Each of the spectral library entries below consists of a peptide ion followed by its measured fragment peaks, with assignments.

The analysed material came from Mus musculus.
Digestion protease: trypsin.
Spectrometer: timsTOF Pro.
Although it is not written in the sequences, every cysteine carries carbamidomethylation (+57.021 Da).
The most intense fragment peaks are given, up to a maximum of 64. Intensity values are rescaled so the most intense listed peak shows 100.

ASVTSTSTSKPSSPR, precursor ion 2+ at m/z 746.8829
511.248|1
529.235|1
543.291|5 y5
671.384|3 y6
738.880|2
749.381|2
758.412|1 y7
859.464|3 y8
946.496|2 y9
1047.535|1 b11
1134.561|2 b12
1235.629|7 y12
1335.696|4
1456.752|4
1474.754|5
1492.760|100 prec
Confidence: 99%

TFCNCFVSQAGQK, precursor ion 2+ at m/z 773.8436
275.085|1
332.195|3 y3
403.231|3 y4
406.205|2
409.157|2 b3
523.197|2 b4
531.286|3 y5
540.225|1
557.252|1
582.188|1
601.296|1 y6-NH3
610.262|1
618.321|17 y6
625.264|1
651.288|2
661.313|2
673.302|2
681.244|1
683.227|2 b5
709.329|1
717.388|8 y7
723.318|2 y12 2+
755.359|2
757.367|2
764.368|2
766.983|1
775.889|3
786.324|1
830.291|2 b6
864.457|8 y8
886.444|1
895.330|1
912.342|3 b7-NH3
929.370|1 b7
941.435|1
1024.491|7 y9
1138.527|5 y10
1140.539|6
1253.593|1
1281.534|3 y11-NH3
1298.563|15 y11
1401.621|1
1528.679|4
1530.698|11
1533.679|3
1545.743|100
1772.891|2
1886.961|1
Confidence: 99%

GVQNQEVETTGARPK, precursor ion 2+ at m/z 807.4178
528.314|2
629.371|1 y6
656.302|1 b6
729.369|3 y13 2+
755.370|1 b7
859.464|4 y8
958.532|4 y9
1087.575|3 y10
1215.636|2 y11
1329.680|4 y12
1422.705|1
1440.722|3 y13-NH3
1458.800|5
1567.769|1
1578.780|2
1596.802|10
1613.828|100 prec
Confidence: 99%